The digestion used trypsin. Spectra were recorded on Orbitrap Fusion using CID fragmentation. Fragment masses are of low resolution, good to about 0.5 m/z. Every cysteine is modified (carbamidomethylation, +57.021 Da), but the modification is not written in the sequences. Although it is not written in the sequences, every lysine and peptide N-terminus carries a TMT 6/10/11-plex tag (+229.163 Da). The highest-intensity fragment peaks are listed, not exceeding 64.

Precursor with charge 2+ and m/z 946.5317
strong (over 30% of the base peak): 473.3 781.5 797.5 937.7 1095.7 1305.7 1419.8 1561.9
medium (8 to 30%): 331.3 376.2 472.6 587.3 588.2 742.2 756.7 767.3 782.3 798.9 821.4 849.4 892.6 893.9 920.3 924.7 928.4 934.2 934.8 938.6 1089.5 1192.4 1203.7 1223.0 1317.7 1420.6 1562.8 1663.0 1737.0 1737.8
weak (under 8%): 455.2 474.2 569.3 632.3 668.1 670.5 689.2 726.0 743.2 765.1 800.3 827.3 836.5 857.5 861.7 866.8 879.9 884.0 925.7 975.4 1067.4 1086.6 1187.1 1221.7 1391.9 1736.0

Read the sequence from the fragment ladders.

The neutral mass calculated from the precursor m/z 946.5317 and charge 2+ is 1891.049 Da.

Start at 19.018 (water plus a proton) and follow the y series from the C-terminus:
y1 376.2: +357.2 = K(+229.16)
y2 473.3: +97.1 = P
y3 587.3: +114.0 = N
y5 797.5: +210.2 = a mass that would fit L/I + P
y? 1203.7: +406.2 = a gap of unknown composition
y? 1317.7: +114.0 = a mass that would fit N, or G + G
y? 1561.9: +244.2 = a mass that would fit D + E, or F + P, or L/I + M, or M(+15.99) + P
Intact peptide (MH+) less the final y ion: 330.2 = T with the terminal +229.16

b ladder, read from the N-terminal end, beginning with a proton (1.007):
b1 331.3: +330.3 = T with the terminal +229.16
b? 632.3: +301.0 = a mass that would fit D + W
b? 689.2: +56.9 = G
b? 849.4: +160.2 = C(+57.02)
b? 1095.7: +246.3 = a mass that would fit D + M, or F + V, or M(+15.99) + V
b? 1192.4: +96.7 = P
b? 1305.7: +113.3 = L/I
b? 1419.8: +114.1 = N
Taking water and the last b ion from MH+ leaves 454.2 = a mass that would fit K(+229.16) + P

The complement of y 1317.7 lies 56.9 from b 632.3: G

Reading, N- to C-terminus: T[244.2]GGC[246.3]PLNPK (unresolved stretches are given as masses). Leu and Ile weigh the same, so both are written L.

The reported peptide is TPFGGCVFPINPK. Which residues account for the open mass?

- PF: calculated 244.121, observed 244.2
- VF: calculated 246.137, observed 246.3
Peptide mass: 1891.043 Da (calculated).

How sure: secure
Peak identities: 473.3 (y2) | 1095.7 (b8) | 797.5 (y5) | 1419.8 (b11) | 1561.9 (y12) | 937.7 (parent-18^2) | 1305.7 (b10) | 781.5 (y12^2) | 376.2 (y1) | 587.3 (y3) | 849.4 (b6) | 331.3 (b1) | 1192.4 (b9) | 1562.8 (y12 13C) | 1317.7 (y10) | 1420.6 (b11 13C) | 821.4 (a6) | 588.2 (y3 13C) | 1203.7 (y8) | 474.2 (y2 13C) | 569.3 (y3-18) | 689.2 (b5) | 1391.9 (a11) | 632.3 (b4) | 455.2 (y2-18)